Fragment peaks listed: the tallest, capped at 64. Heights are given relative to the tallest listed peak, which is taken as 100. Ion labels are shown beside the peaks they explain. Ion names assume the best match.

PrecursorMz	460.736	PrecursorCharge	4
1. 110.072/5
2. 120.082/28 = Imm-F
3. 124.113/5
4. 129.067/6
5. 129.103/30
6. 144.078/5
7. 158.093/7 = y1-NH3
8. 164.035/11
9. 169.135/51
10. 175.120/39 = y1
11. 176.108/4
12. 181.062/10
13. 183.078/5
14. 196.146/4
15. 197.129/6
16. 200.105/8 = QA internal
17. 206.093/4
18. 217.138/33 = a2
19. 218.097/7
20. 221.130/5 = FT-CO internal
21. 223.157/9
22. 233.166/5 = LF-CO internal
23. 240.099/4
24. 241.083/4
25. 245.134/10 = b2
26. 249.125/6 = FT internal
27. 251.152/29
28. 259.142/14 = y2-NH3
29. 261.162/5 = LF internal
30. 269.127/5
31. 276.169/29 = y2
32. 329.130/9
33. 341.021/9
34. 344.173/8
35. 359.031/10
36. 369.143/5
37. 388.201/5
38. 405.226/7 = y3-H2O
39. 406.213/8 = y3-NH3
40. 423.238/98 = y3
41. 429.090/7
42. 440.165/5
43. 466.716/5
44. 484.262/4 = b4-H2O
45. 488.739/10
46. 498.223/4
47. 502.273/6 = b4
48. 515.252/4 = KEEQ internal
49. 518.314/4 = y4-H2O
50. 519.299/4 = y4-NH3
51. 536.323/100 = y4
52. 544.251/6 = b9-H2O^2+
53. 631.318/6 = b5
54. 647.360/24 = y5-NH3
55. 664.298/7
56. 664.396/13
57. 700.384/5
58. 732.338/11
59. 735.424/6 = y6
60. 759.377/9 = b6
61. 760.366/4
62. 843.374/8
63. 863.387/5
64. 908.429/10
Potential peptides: {"LMKEEQMSQAQLFTR": 0.99}
Modified residues: none; Molecular formula: C78H130N22O25S2; Bond coverage: 9 of 14; From protein: Acyl-coenzyme A thioesterase THEM4 (THEM4, Q5T1C6); Taxon: Homo sapiens; Precursor neutral mass: 1838.915 Da

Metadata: Organism: Homo sapiens. The protease used was trypsin. These are HCD spectra.